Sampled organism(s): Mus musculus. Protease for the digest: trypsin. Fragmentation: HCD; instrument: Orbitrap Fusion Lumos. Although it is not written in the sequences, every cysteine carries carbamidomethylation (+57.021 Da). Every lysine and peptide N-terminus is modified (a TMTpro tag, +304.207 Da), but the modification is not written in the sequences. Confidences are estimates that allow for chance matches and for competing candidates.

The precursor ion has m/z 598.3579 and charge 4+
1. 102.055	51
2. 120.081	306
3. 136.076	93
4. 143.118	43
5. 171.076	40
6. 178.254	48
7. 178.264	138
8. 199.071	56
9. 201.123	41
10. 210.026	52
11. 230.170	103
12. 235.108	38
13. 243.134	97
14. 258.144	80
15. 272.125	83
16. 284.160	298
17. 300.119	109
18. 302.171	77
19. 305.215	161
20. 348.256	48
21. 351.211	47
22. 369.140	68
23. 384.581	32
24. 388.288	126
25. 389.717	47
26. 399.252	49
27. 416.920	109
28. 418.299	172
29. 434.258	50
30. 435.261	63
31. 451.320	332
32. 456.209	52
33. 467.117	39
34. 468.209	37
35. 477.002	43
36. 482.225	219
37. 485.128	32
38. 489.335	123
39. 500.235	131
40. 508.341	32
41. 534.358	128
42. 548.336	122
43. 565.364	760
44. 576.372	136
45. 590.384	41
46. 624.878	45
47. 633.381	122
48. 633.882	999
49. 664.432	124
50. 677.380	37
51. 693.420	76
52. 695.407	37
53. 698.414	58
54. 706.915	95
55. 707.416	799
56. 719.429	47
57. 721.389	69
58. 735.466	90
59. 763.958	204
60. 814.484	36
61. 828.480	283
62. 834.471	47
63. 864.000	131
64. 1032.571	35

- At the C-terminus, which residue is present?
  Lysine, written K.

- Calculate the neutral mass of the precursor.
  2389.402 Da, where the mass equals 4 times (m/z − 1.00728).

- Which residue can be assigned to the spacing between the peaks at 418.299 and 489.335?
  The gap is 71.036, which matches alanine (A), residue mass 71.037.

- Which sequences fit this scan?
  IATEKDFLEAVNK [firm, 99%]

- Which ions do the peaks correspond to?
  451.320: y1; 565.364: y2; 664.432: y3; 735.466: y4; 418.299: b1; 489.335: b2; 590.384: b3; 719.429: b4; 576.372: b5++; 633.882: b6++; 707.416: b7++; 763.958: b8++; 828.480: b9++; 864.000: b10++; 548.336: y2-NH3; 624.878: b6-H2O++; 698.414: b7-H2O++; 243.134: int LE; 677.380: int EKD; 695.407: int KDF; 102.055: imm. E; 120.081: imm. F; 305.215: whole tag

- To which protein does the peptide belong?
  26S proteasome regulatory subunit 7 (Psmc2, P46471), residues 403 to 415.